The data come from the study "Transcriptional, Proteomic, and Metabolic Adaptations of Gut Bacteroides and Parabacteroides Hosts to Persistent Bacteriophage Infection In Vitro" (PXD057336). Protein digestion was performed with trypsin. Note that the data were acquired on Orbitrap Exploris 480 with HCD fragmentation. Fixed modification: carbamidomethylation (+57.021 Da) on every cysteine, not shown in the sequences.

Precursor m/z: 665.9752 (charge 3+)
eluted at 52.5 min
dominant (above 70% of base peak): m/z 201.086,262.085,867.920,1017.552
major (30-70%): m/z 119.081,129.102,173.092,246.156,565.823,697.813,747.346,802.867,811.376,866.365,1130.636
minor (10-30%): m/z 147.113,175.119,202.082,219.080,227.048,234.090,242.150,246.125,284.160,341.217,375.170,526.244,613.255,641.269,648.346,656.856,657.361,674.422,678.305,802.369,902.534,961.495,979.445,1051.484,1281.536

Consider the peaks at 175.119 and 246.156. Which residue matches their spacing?
Here the gap is 71.037, a match for alanine (A) with its residue mass of 71.037.

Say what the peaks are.
175.119	y1 +R
246.156	y2 +A
678.305	y6
866.365	y8 +GM
1051.484	y10 +GK
526.244	y10++
1281.536	y12 +DD
641.269	y12++
697.813	y13++ +I
747.346	y14++ +V
811.376	y15++ +Q
867.920	y16++ +I
262.085	b2 +TC
375.170	b3 +I
802.369	y15-H2O++
802.867	y15-NH3++
234.090	a2
219.080	int(MS)
242.150	int(IQ)
341.217	int(IQV)

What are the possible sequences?
TCIQVIDDGKGMSETDAR (99%)

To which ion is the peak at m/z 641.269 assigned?
Ion y12++ is the peak at m/z 641.269: the last 12 residues (DDGKGMSETDAR), charge 2+.